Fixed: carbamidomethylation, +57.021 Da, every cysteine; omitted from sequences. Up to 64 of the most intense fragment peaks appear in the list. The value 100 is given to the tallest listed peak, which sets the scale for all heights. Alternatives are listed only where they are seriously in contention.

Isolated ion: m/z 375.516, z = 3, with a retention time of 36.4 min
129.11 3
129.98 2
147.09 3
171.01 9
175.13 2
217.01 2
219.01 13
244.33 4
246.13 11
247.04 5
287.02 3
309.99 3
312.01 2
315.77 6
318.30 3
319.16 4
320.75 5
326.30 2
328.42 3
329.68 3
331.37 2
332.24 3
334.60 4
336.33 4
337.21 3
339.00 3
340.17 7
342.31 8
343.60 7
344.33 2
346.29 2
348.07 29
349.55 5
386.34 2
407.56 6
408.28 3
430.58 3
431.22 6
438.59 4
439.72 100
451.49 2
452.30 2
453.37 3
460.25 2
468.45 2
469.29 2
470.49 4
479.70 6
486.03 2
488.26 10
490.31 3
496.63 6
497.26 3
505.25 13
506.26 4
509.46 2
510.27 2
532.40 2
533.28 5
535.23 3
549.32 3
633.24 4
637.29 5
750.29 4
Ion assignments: 147.09 = y1 | 219.01 = a2 | 246.13 = y2 | 439.72 = y7++ | 488.26 = y4 | 505.25 = y8++ | 637.29 = b5
Ranked matches:
* DMKDM[+15.9949]LEVK, very strong
Elemental formula: C46H81N11O17S2 | Calculated monoisotopic mass: 1123.5253 Da | Cleavages seen: 5 of 8 | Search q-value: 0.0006 | Neutral mass: 1123.526 Da | Order not shown by the fragments: K3-M5, L6-E7

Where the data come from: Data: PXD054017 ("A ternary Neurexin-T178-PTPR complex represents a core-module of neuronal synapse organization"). The study covers Mus musculus and Rattus norvegicus. The sample: material: brain membrane fraction; treatment: affinity purification with anti-NXPH1; method: Orbitrap Elite, CID top10. Enzymatic digestion was performed using trypsin. MS/MS fragmentation: CID. The fragment scans are low resolution (about ±0.5 m/z).